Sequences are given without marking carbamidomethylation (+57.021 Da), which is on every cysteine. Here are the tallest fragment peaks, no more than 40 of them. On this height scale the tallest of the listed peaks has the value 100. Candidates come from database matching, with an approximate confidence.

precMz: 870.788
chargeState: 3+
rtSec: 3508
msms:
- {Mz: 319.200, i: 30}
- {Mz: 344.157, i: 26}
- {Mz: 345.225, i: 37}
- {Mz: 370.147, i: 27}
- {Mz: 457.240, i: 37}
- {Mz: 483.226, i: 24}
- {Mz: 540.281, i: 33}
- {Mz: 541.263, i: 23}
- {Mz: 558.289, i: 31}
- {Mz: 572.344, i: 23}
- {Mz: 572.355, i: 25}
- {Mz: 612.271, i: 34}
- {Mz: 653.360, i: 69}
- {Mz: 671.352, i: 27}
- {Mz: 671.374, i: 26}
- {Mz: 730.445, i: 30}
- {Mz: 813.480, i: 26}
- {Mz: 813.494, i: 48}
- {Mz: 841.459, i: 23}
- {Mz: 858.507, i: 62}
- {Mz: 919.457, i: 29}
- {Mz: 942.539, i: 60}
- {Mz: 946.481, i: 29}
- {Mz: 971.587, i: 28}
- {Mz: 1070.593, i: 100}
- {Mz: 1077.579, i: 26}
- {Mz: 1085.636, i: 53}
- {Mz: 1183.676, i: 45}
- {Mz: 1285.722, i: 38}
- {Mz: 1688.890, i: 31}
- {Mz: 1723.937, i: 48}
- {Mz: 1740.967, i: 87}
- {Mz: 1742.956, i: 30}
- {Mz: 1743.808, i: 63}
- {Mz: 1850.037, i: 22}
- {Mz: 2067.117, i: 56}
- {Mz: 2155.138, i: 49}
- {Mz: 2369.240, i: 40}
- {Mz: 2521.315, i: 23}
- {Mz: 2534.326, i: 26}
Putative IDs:
* LIGENSYAATDSGFVNLQNALIATK 90%
Theoretical neutral mass: 2609.3337 Da
Explained intensity: 15%
From protein: Uncharacterized protein (D1632_05015, A0A3M7LFK6)
Protein's organism: Chryseobacterium nematophagum
Order taken from the database: L1-A9, T10-V15, N19-I22, A23-K25
What each peak is: 319.200 = y3, 730.445 = y7, 858.507 = y8, 971.587 = y9, 1085.636 = y10, 919.457 = b9
Probably co-isolated: TQNLTIQEQLNIGIR, charge 2, m/z 870.98; its peaks: 344.157 = b3, 345.225 = y3, 457.240 = b4, 558.289 = b5, 572.355 = y5, 671.374 = b6, 813.494 = y7, 942.539 = y8, 1070.593 = y9

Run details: The sample under study is from Chryseobacterium nematophagum. Conditions of this sample: material: culture supernatant (secreted proteins); genotype: wild type; time: overnight culture; extract: TCA precipitation. The proteins had been digested by trypsin. Spectra were acquired on timsTOF HT.